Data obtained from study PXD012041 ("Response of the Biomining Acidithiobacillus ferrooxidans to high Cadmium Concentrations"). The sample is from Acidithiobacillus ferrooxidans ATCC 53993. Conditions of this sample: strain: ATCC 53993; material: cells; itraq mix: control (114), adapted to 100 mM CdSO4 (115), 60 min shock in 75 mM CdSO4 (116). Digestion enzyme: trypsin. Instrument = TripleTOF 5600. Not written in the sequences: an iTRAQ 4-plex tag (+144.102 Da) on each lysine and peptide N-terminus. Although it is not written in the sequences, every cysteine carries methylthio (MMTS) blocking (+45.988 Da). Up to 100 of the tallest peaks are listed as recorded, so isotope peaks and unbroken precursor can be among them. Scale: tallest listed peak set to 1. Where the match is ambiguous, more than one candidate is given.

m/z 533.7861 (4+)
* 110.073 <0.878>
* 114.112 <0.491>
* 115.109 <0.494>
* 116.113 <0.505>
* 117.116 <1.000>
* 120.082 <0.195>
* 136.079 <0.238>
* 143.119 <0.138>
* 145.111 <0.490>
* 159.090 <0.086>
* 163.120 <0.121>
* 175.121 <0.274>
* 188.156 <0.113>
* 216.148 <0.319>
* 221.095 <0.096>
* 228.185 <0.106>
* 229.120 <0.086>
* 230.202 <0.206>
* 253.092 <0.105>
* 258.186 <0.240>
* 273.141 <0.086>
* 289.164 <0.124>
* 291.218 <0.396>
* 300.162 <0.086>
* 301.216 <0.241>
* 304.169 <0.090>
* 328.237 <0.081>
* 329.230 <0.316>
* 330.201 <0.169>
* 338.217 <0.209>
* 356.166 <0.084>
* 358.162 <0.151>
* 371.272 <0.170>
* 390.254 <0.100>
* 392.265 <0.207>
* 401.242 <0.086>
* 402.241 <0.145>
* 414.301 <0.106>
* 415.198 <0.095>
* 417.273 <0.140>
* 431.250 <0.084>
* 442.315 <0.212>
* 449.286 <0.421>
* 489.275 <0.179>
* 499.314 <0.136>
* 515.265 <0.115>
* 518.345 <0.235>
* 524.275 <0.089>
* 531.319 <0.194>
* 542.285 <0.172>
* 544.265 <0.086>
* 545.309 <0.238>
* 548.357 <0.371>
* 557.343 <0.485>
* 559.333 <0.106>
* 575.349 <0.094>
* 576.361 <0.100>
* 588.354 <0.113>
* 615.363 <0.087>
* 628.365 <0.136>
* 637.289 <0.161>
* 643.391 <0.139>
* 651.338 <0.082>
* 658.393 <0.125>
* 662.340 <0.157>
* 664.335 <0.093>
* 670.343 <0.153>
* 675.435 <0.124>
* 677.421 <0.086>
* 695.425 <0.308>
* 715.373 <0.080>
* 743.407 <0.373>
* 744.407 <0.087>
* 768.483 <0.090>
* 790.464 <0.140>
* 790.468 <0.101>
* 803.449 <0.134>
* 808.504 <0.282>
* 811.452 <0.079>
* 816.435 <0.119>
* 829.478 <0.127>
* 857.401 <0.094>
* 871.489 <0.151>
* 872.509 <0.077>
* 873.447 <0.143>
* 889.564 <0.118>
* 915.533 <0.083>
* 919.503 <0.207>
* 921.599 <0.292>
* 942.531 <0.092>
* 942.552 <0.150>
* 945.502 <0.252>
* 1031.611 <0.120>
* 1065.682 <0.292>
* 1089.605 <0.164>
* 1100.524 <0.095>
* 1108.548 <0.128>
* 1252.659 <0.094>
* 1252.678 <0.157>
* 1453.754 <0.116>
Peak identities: 175.121: y1 +R, 576.361: y3 +KE, 675.435: y4 +V, 338.217: y4 2+, 790.464: y5 +D, 919.503: y6 +E, 1089.605: y8 +GL, 545.309: y8 2+, 1252.659: y9 +Y, 216.148: b1 +A, 329.230: b2 +I, 442.315: b3 +L, 557.343: b4 +D, 743.407: b6 +AD, 559.333: y3-NH3, 658.393: y4-NH3, 188.156: a1, 358.162: internal LED, 110.073: imm. H, 145.111: whole tag, 114.112: reporter ion, 115.109: reporter ion, 116.113: reporter ion, 117.116: reporter ion, 744.407: b6 13C
Likeliest peptide: AILDADHYGLEDVKER
Confidence: 99%
Modified residues: only the fixed ones
Chemical formula: C88[13C]6H150N24[15N]2O30
Theoretical neutral mass: 2131.1153 Da
Error: -0.0 ppm
Matched intensity: 41%
Bonds covered: 12 of 15
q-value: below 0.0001
From protein: Lon protease (lon, A0A2W1KHP4)
Position in protein: 325-340
Measured neutral mass: 2131.115 Da